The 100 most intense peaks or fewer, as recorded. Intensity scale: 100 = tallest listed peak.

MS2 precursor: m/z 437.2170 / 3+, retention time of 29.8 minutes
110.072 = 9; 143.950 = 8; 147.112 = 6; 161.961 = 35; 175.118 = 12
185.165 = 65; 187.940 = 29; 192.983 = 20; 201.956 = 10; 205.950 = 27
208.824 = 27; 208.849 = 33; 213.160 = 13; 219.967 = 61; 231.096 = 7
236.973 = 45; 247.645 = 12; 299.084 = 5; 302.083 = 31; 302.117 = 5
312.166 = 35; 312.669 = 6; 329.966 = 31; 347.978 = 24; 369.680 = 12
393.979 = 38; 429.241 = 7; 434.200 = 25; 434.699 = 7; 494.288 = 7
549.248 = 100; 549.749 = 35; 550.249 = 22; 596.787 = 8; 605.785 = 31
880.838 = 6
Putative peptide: VLTEEN[Deamidated]EYRR 99%
Modified residues: deamidation on N6 | Formula: C55H88N16O21 | Intensity explained: 47% | Bonds covered: 7 of 9 | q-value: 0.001
Marked peaks:
- 175.118: y1
- 185.165: a2
- 213.160: b2
- 231.096: internal TE
- 247.645: y3++
- 312.166: y4++
- 312.669: y4++ M+1
- 369.680: y5++
- 434.200: y6++
- 434.699: y6++ M+1
- 494.288: y3
- 549.248: y8++
- 549.749: y8++ M+1
- 550.249: y8++ M+2
- 596.787: y9-H2O++
- 605.785: y9++

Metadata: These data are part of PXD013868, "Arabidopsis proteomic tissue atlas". Taxonomy: Arabidopsis thaliana. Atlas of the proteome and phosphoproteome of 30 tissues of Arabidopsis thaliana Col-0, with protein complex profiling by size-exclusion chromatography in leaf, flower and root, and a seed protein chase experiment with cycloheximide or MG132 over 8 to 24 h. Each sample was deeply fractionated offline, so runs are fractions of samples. Experimental condition: strain: Columbia-0; genotype: wild type. For digestion, trypsin was used. These are HCD spectra acquired on Q Exactive HF.